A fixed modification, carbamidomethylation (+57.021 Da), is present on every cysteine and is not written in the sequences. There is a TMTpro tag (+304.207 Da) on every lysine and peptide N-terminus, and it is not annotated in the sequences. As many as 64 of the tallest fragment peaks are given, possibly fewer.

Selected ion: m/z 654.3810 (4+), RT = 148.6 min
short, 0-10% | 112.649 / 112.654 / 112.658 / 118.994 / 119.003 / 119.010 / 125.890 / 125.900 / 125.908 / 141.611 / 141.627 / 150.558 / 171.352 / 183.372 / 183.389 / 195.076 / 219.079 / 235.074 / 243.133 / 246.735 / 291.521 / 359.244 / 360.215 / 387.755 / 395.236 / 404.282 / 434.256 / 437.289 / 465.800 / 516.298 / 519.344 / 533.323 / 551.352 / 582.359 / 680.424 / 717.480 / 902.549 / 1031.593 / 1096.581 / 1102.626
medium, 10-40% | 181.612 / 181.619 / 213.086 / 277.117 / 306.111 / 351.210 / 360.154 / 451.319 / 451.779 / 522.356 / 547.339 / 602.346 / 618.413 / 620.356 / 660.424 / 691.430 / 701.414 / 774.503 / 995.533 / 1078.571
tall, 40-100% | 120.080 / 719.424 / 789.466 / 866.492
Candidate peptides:
1. ITVVGVGAVGM[Oxidation]ACAISILMK (0.85)
Modifications: oxidation on M11; Elemental formula: C103[13C]14H206N24[15N]4O31S3; Theoretical neutral mass: 2613.4917 Da; Error: +1.2 ppm; Bonds covered: 7 of 19; Protein: L-lactate dehydrogenase A chain (LDHA, P00338); Order taken from the database: I1-T2, V6-A12, C13-L18
Labelled peaks: 451.319 y1, 582.359 y2, 620.356 y8^2, 519.344 b2, 618.413 b3, 717.480 b4, 774.503 b5

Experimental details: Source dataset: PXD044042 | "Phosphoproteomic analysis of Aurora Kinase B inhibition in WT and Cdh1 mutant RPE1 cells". Sampled organism(s): Homo sapiens. Experimental condition: strain: RPE1; material: cells; tmt mix: wild type and Cdh1 mutant, barasertib and untreated. Protease used: trypsin. Spectra were recorded on Orbitrap Eclipse using HCD fragmentation.